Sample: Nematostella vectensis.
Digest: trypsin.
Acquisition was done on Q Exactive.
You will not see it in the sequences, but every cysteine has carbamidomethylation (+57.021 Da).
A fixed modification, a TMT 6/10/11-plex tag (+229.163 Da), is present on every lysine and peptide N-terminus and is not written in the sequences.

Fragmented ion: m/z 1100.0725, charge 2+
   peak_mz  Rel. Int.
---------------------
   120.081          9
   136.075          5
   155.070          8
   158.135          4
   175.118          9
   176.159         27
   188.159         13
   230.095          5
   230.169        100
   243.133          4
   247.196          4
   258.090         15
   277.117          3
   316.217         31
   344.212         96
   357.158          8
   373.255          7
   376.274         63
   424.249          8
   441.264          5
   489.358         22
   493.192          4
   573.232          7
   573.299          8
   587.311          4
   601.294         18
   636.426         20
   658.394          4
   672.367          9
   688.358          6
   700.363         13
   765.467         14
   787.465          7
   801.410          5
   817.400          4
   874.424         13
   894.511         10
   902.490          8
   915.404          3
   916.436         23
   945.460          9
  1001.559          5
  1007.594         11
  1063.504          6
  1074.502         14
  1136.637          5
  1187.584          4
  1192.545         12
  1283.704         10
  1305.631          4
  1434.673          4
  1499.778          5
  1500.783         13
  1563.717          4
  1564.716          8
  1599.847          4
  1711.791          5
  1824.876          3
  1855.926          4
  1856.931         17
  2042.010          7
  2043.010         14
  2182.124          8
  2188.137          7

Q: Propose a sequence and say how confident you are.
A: NPCVTDFELEEFIK, 99%

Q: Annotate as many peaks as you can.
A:
imm F	120.081
int PC-CO	230.095
tag ion	230.169
int EL	243.133
int PC	258.090
int FE	277.117
a1+	316.217
b1+	344.212
int PCV	357.158
y1+	376.274
b2+	441.264
y2+	489.358
int TDFE	493.192
int PCVTD	573.232
a3+	573.299
b3+	601.294
y3+	636.426
a4+	672.367
b4+	700.363
y4+	765.467
b5+	801.410
y5+	894.511
b6+	916.436
y6+	1007.594
b7+	1063.504
y7+	1136.637
b8+	1192.545
y8+	1283.704
b9+	1305.631
b10+	1434.673
y10+	1499.778
b11+	1563.717
y13+	1855.926